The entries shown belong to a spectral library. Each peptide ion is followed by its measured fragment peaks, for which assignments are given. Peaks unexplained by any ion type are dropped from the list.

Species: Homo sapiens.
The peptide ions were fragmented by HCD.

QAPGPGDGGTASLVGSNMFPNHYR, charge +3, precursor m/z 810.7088
{120.080, 9} immonium F
{172.107, 21} a2
{175.117, 8} y1
{182.092, 10} b2-H2O
{200.103, 13} b2
{338.181, 12} y2
{343.671, 14} y5^2+
{417.199, 9} y6^2+
{424.180, 28} int PGPGD
{475.233, 7} y3
{611.775, 10} y10^2+
{661.300, 9} y11^2+
{686.334, 100} y5
{744.346, 58} y22^3+
{833.407, 40} y6
{904.431, 16} y17^2+
{964.447, 21} y7
{1038.979, 16} y20^2+
{1067.472, 8} y21^2+
{1078.491, 16} y8
{1091.514, 10} b13-H2O
{1116.016, 41} y22^2+
{1165.520, 10} y9
{1222.541, 44} y10
{1321.603, 11} y11
Conf.: very strong

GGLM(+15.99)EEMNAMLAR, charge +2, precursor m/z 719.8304
{158.093, 8} y1-NH3
{175.119, 54} y1
{200.140, 9} a3
{228.135, 64} b3
{229.133, 5} y2-NH3
{246.156, 39} y2
{259.075, 17} int M(+15.99)E-H2O
{261.127, 4} int LM(+15.99)
{277.086, 26} int M(+15.99)E
{311.172, 14} b4-CH4SO
{359.241, 45} y3
{375.171, 17} b4
{406.130, 15} int M(+15.99)EE
{440.216, 15} b5-CH4SO
{486.204, 8} b5-H2O
{490.282, 42} y4
{561.318, 38} y5
{569.255, 14} b6-CH4SO
{658.333, 9} y6-NH3
{675.362, 83} y6
{687.832, 4} precursor-CH4SO^2+
{806.402, 100} y7
{917.440, 8} y8-H2O
{935.445, 91} y8
{1046.476, 12} y9-H2O
{1064.486, 88} y9
{1147.531, 11} y10-CH4SO
{1211.520, 4} y10
Conf.: very strong

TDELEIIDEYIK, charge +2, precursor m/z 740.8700
{129.102, 14} y1-H2O
{130.086, 9} y1-NH3
{136.075, 51} immonium Y
{147.112, 16} y1
{189.087, 14} a2
{217.081, 100} b2
{243.133, 37} int EL
{245.076, 16} int DE
{328.111, 9} b3-H2O
{342.200, 18} int IID
{346.124, 83} b3
{423.259, 13} y3
{441.197, 13} b4-H2O
{459.207, 14} b4
{552.306, 15} y4
{588.249, 16} b5
{667.329, 36} y5
{732.355, 11} precursor-NH3^2+
{780.410, 53} y6
{893.499, 98} y7
{1022.535, 88} y8
{1135.627, 35} y9
Conf.: very strong

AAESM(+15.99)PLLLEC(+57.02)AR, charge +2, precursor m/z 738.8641
{143.081, 54} b2
{175.119, 32} y1
{246.156, 15} y2
{270.109, 10} int AES-H2O
{272.124, 31} b3
{288.119, 8} int AES
{324.228, 18} int PLL
{341.145, 37} b4-H2O
{346.106, 28} int ESM(+15.99)-H2O
{359.157, 25} b4
{364.118, 9} int ESM(+15.99)
{389.161, 9} y3-NH3
{406.187, 34} y3
{442.192, 11} b5-CH4SO
{486.271, 26} y8^2+
{488.180, 15} b5-H2O
{506.195, 9} b5
{527.793, 7} y9-CH4SO^2+
{535.228, 53} y4
{559.793, 8} y9^2+
{648.312, 100} y5
{706.862, 78} precursor-CH4SO^2+
{761.396, 88} y6
{954.507, 20} y8-NH3
Conf.: very strong